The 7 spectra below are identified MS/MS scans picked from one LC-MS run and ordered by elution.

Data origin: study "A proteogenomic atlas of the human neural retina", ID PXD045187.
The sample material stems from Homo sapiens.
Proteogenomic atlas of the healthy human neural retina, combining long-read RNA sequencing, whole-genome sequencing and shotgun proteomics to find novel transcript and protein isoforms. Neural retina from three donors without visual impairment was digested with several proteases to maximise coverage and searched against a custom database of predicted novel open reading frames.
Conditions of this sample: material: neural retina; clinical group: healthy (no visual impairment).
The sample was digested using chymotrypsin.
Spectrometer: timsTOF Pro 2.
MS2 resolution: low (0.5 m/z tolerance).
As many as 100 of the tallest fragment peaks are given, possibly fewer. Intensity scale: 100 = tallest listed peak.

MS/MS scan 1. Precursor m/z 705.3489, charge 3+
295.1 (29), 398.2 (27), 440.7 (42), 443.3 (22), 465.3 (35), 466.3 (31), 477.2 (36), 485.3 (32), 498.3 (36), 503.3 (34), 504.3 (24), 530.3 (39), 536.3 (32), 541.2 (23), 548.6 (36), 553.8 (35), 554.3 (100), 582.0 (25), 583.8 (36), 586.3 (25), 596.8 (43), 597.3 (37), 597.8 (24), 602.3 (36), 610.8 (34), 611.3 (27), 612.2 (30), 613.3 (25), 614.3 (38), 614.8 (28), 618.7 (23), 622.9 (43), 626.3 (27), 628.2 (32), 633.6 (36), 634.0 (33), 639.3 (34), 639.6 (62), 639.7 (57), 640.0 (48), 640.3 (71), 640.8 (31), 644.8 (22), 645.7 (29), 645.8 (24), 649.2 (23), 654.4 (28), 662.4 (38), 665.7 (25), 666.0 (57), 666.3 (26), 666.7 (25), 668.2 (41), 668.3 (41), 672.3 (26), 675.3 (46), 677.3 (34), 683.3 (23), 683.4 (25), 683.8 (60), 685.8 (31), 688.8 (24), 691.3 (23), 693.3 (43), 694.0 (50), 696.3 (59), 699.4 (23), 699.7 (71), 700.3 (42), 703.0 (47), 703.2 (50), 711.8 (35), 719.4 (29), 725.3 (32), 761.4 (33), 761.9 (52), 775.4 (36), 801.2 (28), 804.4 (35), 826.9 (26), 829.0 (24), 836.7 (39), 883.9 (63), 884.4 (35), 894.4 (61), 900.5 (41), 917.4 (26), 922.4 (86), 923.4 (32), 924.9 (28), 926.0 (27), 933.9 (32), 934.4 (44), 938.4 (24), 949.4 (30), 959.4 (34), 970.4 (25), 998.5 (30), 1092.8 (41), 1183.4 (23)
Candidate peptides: {"VVHEKADDLGKGGNEESTKT": "almost certain, 99%"}
Molecular formula: C87H144N26O35 | Calculated monoisotopic mass: 2113.0287 Da | Species: Homo sapiens | Precursor neutral mass: 2113.025 Da | Specificity: one end was not made by the enzyme
Ion assignments:
922.4  y9
554.3  y11(2+)
610.8  y12(2+)
668.3  y13(2+)
761.4  y15(2+)
465.3  b4
894.4  b8
596.8  b11(2+)
775.4  b15(2+)
933.9  b18(2+)
998.5  b19(2+)
644.8  b13-H2O(2+)
924.9  b18-H2O(2+)
699.7  precursor-H2O(3+)
923.4  y9 13C

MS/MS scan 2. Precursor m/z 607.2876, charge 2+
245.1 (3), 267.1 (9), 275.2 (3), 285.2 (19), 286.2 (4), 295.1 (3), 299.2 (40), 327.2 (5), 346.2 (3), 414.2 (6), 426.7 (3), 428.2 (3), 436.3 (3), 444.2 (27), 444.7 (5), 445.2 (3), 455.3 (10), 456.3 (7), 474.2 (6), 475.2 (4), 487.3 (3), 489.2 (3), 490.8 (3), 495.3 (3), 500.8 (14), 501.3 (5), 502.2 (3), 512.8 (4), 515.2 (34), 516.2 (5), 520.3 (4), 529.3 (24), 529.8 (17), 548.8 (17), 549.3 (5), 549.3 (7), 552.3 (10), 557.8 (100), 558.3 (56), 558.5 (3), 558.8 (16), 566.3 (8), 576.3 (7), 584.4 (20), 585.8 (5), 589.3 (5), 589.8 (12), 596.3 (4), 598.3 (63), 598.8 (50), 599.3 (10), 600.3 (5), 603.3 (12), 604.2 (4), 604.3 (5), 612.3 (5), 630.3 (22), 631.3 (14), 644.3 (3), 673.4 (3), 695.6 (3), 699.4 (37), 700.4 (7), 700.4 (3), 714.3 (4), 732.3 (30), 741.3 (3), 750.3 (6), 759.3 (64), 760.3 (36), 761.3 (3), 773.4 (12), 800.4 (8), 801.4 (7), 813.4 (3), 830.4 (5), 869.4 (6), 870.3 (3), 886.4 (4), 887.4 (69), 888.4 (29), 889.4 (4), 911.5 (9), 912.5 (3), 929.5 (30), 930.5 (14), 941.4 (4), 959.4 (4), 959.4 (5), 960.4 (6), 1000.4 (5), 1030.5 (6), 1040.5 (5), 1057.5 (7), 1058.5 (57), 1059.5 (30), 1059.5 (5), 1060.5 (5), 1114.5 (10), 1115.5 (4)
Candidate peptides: {"VGGIKEDTEEH": "almost certain, 99%"}
Molecular formula: C50H80N14O21 | Calculated monoisotopic mass: 1212.5622 Da | Precursor neutral mass: 1212.561 Da | Specificity: one end was not made by the enzyme
Ion assignments:
285.2  y2
414.2  y3
515.2  y4
630.3  y5
759.3  y6
887.4  y7
444.2  y7(2+)
1000.4  y8
500.8  y8(2+)
1057.5  y9
529.3  y9(2+)
1114.5  y10
557.8  y10(2+)
327.2  b4
455.3  b5
584.4  b6
699.4  b7
800.4  b8
929.5  b9
1058.5  b10
267.1  y2-H2O
612.3  y5-H2O
741.3  y6-H2O
869.4  y7-H2O
548.8  y10-H2O(2+)
566.3  b6-H2O
911.5  b9-H2O
299.2  a4
1030.5  a10
598.3  precursor-H2O(2+)
516.2  y4 13C
700.4  b7 13C
760.3  y6 13C
888.4  y7 13C
930.5  b9 13C
1059.5  b10 13C
1115.5  y10 13C

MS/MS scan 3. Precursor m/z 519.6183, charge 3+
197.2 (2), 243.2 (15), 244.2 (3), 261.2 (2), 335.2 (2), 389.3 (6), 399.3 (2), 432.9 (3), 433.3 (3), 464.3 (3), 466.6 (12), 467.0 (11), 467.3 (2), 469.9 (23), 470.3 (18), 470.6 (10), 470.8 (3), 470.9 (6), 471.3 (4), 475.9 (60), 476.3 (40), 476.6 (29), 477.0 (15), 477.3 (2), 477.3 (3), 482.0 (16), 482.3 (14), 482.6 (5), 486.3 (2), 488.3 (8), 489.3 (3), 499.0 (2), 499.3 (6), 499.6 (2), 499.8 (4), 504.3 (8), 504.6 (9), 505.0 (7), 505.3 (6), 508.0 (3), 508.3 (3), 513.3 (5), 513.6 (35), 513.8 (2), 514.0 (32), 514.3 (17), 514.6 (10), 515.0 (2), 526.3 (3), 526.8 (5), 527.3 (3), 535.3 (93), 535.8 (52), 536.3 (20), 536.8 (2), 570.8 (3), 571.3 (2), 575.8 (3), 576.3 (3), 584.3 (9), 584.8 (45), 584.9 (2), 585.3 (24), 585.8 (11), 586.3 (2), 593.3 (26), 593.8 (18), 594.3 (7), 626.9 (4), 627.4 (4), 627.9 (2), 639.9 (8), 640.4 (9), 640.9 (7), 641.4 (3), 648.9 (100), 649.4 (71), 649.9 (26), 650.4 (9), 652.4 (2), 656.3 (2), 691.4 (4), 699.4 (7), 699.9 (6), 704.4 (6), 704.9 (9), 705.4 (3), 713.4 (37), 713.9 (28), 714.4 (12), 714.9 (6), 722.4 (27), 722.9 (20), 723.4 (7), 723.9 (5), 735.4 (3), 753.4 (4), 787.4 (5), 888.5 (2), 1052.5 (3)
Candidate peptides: {"ELRNRTPSDVKEL": "almost certain, 99%"}
Molecular formula: C65H113N21O23 | Calculated monoisotopic mass: 1555.8318 Da | Precursor neutral mass: 1555.833 Da
Ion assignments:
261.2  y2
389.3  y3
488.3  y4
787.4  y7
888.5  y8
243.2  b2
399.3  b3
513.3  b4
535.3  b9(2+)
584.8  b10(2+)
648.9  b11(2+)
713.4  b12(2+)
475.9  b12(3+)
652.4  b5-NH3
639.9  b11-H2O(2+)
513.6  precursor-H2O(3+)
489.3  y4 13C

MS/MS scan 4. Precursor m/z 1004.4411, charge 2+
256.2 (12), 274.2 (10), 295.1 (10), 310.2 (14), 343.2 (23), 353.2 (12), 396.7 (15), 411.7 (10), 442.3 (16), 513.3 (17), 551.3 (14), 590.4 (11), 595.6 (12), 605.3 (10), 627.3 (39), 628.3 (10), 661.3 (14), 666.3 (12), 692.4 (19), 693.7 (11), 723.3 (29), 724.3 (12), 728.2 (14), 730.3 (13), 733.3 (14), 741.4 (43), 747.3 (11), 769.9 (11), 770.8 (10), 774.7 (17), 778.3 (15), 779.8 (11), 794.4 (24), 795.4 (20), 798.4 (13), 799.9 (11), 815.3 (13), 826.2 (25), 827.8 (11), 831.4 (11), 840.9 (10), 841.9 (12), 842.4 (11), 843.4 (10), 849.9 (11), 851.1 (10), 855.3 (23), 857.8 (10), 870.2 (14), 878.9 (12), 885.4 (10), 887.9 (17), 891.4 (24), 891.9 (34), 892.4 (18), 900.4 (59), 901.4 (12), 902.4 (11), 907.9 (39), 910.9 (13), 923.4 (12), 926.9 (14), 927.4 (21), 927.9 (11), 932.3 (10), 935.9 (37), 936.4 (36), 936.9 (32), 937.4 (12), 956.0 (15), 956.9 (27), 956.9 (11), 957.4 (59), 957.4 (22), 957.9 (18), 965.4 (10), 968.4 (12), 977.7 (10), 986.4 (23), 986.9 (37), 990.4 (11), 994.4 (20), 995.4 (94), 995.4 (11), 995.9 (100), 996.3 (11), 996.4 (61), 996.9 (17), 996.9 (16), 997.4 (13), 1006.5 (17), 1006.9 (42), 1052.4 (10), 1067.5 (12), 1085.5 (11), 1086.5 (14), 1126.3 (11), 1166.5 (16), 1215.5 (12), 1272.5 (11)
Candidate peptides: {"VQDVANNTNEEAGDGTTTAT": "almost certain, 99%"}
Molecular formula: C78H126N24O38 | Calculated monoisotopic mass: 2006.8665 Da | Species: Homo sapiens | Precursor neutral mass: 2006.868 Da | Specificity: one end was not made by the enzyme
Ion assignments:
551.3  y6
666.3  y7
794.4  y9
923.4  y10
1052.4  y11
1166.5  y12
343.2  b3
442.3  b4
513.3  b5
627.3  b6
741.4  b7
842.4  b8
1085.5  b10
274.2  y3-H2O
1067.5  b10-H2O
723.3  y8 or b7-H2O
995.9  precursor-H2O(2+)
628.3  b6 13C

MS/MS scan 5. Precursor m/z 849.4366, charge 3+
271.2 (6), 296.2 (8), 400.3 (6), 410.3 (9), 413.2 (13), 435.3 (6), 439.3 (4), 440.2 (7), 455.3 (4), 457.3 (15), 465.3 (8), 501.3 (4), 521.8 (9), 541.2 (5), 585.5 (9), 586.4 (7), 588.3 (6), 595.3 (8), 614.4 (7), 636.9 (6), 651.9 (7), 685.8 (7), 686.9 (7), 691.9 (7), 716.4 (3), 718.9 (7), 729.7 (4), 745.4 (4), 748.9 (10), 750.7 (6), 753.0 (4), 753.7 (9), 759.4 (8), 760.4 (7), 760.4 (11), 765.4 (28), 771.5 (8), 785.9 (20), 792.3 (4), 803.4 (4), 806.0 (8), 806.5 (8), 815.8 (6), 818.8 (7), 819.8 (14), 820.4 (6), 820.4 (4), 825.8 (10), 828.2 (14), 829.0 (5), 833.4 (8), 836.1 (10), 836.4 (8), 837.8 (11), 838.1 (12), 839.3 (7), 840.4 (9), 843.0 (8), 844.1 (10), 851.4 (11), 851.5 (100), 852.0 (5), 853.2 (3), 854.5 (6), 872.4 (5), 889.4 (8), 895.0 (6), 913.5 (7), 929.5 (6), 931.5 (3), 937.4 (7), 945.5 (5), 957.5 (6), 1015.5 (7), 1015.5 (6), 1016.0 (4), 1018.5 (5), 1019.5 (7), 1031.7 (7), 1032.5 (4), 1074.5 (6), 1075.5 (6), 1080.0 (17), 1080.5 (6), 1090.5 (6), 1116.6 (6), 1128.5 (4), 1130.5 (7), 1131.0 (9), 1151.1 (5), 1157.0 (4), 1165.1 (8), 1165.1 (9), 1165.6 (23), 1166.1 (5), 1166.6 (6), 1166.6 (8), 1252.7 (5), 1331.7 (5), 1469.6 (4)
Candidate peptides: {"TGIKGKEGSALTEGAKEEGGEEVAKA": "almost certain, 99%"}
Molecular formula: C106H180N30O42 | Calculated monoisotopic mass: 2545.2871 Da | Species: Homo sapiens | Precursor neutral mass: 2545.288 Da | Specificity: one end was not made by the enzyme
Ion assignments:
760.4  y8
889.4  y9
1018.5  y10
759.4  y23(3+)
400.3  b4
457.3  b5
585.5  b6
771.5  b8
929.5  b10
465.3  b10(2+)
521.8  b11(2+)
636.9  b13(2+)
1015.5  b21(2+)
1080.0  b22(2+)
1165.6  b24(2+)
872.4  y9-NH3
1128.5  y11-H2O
836.1  y17-H2O(2+)
439.3  b5-H2O
840.4  b9-H2O

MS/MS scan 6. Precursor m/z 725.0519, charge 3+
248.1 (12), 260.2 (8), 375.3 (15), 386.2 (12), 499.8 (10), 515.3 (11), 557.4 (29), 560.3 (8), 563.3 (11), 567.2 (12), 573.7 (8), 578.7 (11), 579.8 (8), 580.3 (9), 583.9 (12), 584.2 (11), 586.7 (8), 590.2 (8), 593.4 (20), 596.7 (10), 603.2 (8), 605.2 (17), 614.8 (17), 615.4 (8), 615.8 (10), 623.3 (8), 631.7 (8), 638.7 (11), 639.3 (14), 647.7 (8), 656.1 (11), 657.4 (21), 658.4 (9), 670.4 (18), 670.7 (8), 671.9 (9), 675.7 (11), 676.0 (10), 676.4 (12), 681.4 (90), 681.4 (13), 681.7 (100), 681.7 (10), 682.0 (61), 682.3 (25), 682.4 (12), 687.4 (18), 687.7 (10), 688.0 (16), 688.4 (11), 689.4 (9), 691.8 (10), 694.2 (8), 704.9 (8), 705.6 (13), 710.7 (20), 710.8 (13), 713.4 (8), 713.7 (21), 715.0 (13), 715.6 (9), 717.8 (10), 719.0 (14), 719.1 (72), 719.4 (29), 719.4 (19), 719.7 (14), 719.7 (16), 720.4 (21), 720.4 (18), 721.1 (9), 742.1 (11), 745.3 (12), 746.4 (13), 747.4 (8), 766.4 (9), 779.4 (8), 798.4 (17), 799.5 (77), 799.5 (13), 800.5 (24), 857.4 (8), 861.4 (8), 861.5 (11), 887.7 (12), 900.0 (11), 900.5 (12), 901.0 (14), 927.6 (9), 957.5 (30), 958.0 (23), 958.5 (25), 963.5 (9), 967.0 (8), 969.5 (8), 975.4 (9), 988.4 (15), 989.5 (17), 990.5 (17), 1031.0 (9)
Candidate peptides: {"RIISSIEQKEENKGGEDKL": "almost certain, 99%"}
Molecular formula: C91H157N27O34 | Calculated monoisotopic mass: 2172.1386 Da | Species: Homo sapiens | Precursor neutral mass: 2172.134 Da
Ion assignments:
260.2  y2
375.3  y3
746.4  y7
989.5  y9
688.0  y12(2+)
557.4  b5
670.4  b6
799.5  b7
927.6  b8
657.4  b11(2+)
900.0  b16(2+)
957.5  b17(2+)
681.7  b18(3+)
719.1  precursor-H2O(3+)
747.4  y7 13C

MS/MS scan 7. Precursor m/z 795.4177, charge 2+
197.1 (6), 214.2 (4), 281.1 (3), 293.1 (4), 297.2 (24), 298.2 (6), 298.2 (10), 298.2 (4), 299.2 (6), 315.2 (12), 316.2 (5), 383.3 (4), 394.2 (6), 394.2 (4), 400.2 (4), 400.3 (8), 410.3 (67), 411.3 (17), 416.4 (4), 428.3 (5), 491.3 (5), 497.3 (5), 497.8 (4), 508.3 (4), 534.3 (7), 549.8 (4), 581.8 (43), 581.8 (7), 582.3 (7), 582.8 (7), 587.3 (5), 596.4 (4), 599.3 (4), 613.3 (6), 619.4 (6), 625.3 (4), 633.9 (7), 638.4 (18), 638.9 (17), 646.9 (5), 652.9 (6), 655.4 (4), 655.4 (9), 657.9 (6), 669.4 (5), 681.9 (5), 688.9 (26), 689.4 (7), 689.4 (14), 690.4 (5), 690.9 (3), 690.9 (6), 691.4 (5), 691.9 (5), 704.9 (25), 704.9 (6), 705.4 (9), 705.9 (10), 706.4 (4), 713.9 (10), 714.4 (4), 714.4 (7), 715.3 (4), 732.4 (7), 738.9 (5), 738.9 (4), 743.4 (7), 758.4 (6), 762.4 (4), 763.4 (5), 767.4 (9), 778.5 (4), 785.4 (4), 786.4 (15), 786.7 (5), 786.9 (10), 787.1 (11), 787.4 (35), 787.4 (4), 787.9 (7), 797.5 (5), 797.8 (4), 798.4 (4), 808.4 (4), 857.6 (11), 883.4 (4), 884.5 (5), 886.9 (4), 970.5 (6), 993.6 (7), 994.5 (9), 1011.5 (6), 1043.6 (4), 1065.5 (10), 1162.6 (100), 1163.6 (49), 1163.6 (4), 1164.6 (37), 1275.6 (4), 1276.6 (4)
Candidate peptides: {"NVTLPAGEQRKDVY": "almost certain, 99%"}
Molecular formula: C69H112N20O23 | Calculated monoisotopic mass: 1588.8209 Da | Species: Homo sapiens | Precursor neutral mass: 1588.821 Da | Specificity: one end was not made by the enzyme
Ion assignments:
281.1  y2
808.4  y6
994.5  y8
1065.5  y9
1162.6  y10
581.8  y10(2+)
1275.6  y11
638.4  y11(2+)
688.9  y12(2+)
214.2  b2
315.2  b3
428.3  b4
596.4  b6
655.4  b12(2+)
704.9  b13(2+)
197.1  b2-NH3
297.2  b3-H2O
410.3  b4-H2O
508.3  b5-NH3
400.3  a4
497.3  a5
786.4  precursor-H2O(2+)
1163.6  y10 13C